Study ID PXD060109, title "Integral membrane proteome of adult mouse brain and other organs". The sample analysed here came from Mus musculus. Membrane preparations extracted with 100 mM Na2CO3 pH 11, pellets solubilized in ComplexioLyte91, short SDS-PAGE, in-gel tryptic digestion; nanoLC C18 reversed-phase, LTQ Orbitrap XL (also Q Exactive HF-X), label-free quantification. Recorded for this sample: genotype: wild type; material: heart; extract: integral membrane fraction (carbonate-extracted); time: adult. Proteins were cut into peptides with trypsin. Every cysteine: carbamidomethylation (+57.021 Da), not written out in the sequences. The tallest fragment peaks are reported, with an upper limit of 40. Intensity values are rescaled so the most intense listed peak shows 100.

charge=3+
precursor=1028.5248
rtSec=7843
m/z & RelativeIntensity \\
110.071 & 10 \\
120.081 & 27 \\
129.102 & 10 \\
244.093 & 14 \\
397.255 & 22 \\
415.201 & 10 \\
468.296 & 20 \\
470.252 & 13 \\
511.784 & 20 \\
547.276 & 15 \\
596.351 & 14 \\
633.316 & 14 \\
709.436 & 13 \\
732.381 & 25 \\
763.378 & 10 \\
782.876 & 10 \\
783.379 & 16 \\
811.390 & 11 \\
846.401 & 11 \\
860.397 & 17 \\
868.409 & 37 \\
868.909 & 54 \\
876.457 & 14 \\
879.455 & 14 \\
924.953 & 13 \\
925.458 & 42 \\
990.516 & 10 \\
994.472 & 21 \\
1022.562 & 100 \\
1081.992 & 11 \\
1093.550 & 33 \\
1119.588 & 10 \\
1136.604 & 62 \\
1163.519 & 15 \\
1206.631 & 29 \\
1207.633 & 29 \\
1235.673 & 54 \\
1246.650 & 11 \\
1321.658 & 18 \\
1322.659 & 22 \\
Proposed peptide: KGHFYVFDVLDQDGNIVNPSEIQAHLK (prob. 99%)
Formula: C140H211N37O42
Calculated mass: 3082.5512 Da
Error: +0.4 ppm
Protein: Carnitine O-palmitoyltransferase 2, mitochondrial (Cpt2, P52825)
Residues: 248-274
Precursor neutral mass: 3082.553 Da
Order taken from the database: K1-F4, Q12-D13, P19-E21, H25-K27
Peak annotations:
- immonium H, 110.071
- immonium F, 120.081
- y1-H2O+, 129.102
- internal DQ, 244.093
- y3+, 397.255
- y4+, 468.296
- b4+, 470.252
- y9++, 511.784
- b9++, 547.276
- y5+, 596.351
- b5+, 633.316
- y6+, 709.436
- b6+, 732.381
- b13++, 782.876
- b13++ 13C, 783.379
- b14++, 811.390
- b15++, 868.409
- b15++ 13C, 868.909
- b7+, 879.455
- b16++, 924.953
- b8+, 994.472
- y9+, 1022.562
- b9+, 1093.550
- y10-NH3+, 1119.588
- y10+, 1136.604
- b10+, 1206.631
- b10+ 13C, 1207.633
- y11+, 1235.673
- b11+, 1321.658
- b11+ 13C, 1322.659